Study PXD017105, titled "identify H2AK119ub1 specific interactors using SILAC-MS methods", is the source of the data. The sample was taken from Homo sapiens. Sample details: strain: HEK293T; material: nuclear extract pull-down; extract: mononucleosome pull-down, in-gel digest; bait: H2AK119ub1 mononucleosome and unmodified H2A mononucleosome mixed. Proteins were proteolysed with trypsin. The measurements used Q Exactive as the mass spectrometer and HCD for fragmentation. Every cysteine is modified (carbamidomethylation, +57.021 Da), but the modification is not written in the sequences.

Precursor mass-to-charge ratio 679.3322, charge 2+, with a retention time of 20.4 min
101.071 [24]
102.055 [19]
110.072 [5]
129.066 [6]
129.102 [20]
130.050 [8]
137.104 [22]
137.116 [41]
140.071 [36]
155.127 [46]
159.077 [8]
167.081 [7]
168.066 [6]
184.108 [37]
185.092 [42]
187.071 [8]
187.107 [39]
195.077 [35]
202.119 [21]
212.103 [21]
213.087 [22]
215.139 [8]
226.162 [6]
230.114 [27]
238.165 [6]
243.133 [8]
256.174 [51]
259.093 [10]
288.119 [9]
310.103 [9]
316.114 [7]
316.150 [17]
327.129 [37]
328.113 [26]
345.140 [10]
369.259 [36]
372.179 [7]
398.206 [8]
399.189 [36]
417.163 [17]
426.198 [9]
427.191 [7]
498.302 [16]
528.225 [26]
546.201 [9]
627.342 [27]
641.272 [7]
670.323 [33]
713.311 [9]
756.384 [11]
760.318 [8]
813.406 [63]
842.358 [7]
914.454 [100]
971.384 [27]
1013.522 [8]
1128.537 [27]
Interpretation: QTDVTGEEELTK(+8.01), probability 99%
PTMs: a heavy SILAC label on K12 | Chemical formula: C49[13C]6H92N12[15N]2O25 | Mass error: -0.1 ppm | Backbone bonds with an ion: 10 of 11 | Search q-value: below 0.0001
Fragment assignments: a1 = 101.07, E immonium = 102.06, y1-H2O = 137.12, y1 = 155.13, int TG = 159.08, int GE = 187.07, a2 = 202.12, b2-H2O = 212.10, b2-NH3 = 213.09, int LT = 215.14, b2 = 230.11, y2-H2O = 238.17, int EL = 243.13, y2 = 256.17, int EE = 259.09, int TGE = 288.12, int GEE = 316.11, int TDV = 316.15, b3-H2O = 327.13, b3-NH3 = 328.11, b3 = 345.14, y3 = 369.26, int EEL = 372.18, y7-H2O++ = 398.21, int TGEE = 417.16, b4-H2O = 426.20, y4 = 498.30, b5-NH3 = 528.23, y5 = 627.34, precursor-H2O++ = 670.32, b7-H2O = 713.31, y6 = 756.38, y7 = 813.41, b8-H2O = 842.36, y8 = 914.45, y9 = 1013.52